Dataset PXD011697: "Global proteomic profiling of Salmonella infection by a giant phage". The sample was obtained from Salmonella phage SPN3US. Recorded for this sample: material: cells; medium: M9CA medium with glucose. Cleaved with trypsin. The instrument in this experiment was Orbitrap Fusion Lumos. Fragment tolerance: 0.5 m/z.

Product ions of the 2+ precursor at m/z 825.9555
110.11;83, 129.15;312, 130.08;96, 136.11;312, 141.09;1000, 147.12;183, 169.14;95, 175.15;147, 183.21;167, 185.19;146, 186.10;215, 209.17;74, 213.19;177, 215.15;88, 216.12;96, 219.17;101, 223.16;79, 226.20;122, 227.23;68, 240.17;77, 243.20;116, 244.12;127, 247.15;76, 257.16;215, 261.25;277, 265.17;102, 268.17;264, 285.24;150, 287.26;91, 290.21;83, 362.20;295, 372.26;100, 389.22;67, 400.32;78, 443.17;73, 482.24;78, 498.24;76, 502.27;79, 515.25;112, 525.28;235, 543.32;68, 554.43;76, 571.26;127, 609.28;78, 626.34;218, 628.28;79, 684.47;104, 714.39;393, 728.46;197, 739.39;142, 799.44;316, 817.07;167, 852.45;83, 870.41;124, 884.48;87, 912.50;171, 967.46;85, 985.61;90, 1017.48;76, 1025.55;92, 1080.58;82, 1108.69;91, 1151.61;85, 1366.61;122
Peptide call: K[Carbamidomethyl]VSQALDILTYTNK
Confidence in the match: likely, 75%
Alternative assignments: [Carbamidomethyl]-KVSQALDILTYTNK, unlikely, 10%
Precursor neutral mass: 1649.896 Da
Annotation under the best match:
b7	799.44
immonium Y	136.11
y1-H2O	129.15
y3	362.20
y2	261.25
b2-NH3	268.17
y4	525.28
y5	626.34
a2	257.16
y1	147.12
b8	912.50
p-H2O 2+	817.07
b2	285.24
y6	739.39
y2-NH3	244.12
b5	571.26
y12	1366.61
y2-H2O	243.20
b6	684.47
b3	372.26
b9	1025.55
b10-H2O	1108.69
y8	967.46
y10	1151.61
y7	852.45
y9	1080.58
b7 2+	400.32
y5-NH3	609.28
b4-H2O	482.24
b5-NH3	554.43
a5	543.32